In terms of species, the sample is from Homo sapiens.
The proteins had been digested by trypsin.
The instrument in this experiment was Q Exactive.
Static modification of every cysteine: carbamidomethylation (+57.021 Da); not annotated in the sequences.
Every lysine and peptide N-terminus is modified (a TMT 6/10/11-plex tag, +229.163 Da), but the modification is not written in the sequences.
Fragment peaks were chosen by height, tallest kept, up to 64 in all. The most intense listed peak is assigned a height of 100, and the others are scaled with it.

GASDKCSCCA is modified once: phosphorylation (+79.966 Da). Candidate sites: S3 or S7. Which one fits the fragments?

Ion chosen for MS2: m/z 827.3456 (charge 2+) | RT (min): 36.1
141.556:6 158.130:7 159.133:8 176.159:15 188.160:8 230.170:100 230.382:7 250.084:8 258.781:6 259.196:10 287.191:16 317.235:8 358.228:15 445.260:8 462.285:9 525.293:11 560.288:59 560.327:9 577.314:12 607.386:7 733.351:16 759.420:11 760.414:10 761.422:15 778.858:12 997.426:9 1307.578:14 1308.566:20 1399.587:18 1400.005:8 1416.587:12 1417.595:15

GASDKCS(ph)CCA, with S7 as the site. Take b(3) at 445.260 and b(4) at 560.288: this evidence fits S7 and not S3.

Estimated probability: 99%
Annotated peaks: 250.084 = y(2) | 287.191 = b(1) | 358.228 = b(2) | 445.260 = b(3) | 560.288 = b(4) | 259.196 = a(1) | 560.327 = internal SDK | 230.170 = tag ion